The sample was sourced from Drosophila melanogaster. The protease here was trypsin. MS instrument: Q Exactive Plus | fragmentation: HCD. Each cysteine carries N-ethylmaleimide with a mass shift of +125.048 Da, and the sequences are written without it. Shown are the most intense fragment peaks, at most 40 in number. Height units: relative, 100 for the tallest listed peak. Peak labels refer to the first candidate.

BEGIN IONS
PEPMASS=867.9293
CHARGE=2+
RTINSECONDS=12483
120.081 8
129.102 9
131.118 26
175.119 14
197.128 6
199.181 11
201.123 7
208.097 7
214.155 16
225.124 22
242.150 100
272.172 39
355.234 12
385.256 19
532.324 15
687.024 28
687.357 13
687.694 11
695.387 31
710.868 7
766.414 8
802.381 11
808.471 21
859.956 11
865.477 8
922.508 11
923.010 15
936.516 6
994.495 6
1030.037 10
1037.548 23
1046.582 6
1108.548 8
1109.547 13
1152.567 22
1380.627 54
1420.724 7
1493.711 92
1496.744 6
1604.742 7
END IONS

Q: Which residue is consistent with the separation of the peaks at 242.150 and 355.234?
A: The spacing of 113.084 matches leucine or isoleucine (L/I), whose residue mass is 113.084.

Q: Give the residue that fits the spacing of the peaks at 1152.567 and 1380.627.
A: Measured gap 228.060 versus residue mass 228.057: a match to cysteine (C) with N-ethylmaleimide.

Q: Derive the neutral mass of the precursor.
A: 1733.844 Da, obtained as 2 × (m/z − 1.00728).

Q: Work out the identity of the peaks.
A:
120.081 → Imm-F
175.119 → y1
214.155 → a2
225.124 → b2-NH3
242.150 → b2
272.172 → y2
355.234 → b3
385.256 → y3
532.324 → y4
695.387 → y5
802.381 → y12-H2O(2+)
808.471 → y6
1037.548 → y8
1152.567 → y9
1380.627 → y10
1493.711 → y11
1604.742 → y12-NH3

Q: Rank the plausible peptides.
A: {"IQLCDNDIYFLPR": "99%"}

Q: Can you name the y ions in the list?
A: y1, y2, y3, y4, y5, y6, y8, y9, y10 and y11.

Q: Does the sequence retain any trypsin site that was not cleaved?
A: No missed sites.

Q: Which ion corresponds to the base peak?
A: Peak m/z 242.150 -> b2: the first 2 residues (IQ), charge 1+.